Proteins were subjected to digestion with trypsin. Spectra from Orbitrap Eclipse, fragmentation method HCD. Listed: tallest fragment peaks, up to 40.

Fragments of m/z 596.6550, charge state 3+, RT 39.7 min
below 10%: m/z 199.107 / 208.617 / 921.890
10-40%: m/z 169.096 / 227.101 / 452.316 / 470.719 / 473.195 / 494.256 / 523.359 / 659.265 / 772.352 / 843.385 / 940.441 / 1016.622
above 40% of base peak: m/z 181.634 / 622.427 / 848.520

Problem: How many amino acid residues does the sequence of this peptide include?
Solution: 17 residues long.

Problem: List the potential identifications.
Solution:
#1 KPILAVPEPALADTHSE, 99%

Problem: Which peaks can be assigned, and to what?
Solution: 622.427 = b6; 848.520 = b8; 659.265 = y6; 940.441 = y9; 772.352 = y7; 470.719 = y9^2+; 843.385 = y8; 227.101 = int(PE); 169.096 = int(PA); 473.195 = y4; 523.359 = b5; 1016.622 = b10; 452.316 = b4; 199.107 = int(PE-CO)

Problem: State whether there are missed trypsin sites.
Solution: None.

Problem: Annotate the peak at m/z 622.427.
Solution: m/z 622.427 is b6: the first 6 residues (KPILAV), charge 1+.

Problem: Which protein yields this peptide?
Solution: Nucleoside transporter FUN26 (FUN26, P31381), residues 12 to 28.

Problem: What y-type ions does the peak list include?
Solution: y4, y6, y7, y8 and y9.